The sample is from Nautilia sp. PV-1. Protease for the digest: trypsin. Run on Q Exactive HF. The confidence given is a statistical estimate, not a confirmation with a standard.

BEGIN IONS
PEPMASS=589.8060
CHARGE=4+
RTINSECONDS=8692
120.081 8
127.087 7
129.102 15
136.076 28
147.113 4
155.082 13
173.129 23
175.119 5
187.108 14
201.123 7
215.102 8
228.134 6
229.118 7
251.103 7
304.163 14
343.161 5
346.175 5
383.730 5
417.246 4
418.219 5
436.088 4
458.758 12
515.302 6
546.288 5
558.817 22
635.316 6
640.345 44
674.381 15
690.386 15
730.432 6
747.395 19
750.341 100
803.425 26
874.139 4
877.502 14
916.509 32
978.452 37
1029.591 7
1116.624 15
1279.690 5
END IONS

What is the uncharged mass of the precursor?
It is 2355.195 Da, since (m/z − 1.00728) × 4 gives that value.

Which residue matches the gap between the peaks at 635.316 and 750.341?
The spacing of 115.025 matches aspartate (D), whose residue mass is 115.027.

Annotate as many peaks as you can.
750.341 (b6), 640.345 (y10^2+), 978.452 (b8), 916.509 (y7), 136.076 (immonium Y), 803.425 (y6), 173.129 (a2), 558.817 (y9^2+), 747.395 (y12^2+), 674.381 (y5), 1116.624 (y9), 187.108 (internal DV-CO), 304.163 (y2), 458.758 (y7^2+), 215.102 (internal DV), 201.123 (b2), 251.103 (internal YS), 1029.591 (y8), 229.118 (internal DI), 635.316 (b5), 515.302 (y8^2+), 546.288 (y4), 1279.690 (y10), 175.119 (y1), 417.246 (y3)

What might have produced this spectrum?
SLRDYDIDVYSIIEKELER
Reliability: 99%
Alternatives: -

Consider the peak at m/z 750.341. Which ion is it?
m/z 750.341 represents b6, namely the first 6 residues (SLRDYD), charge 1+.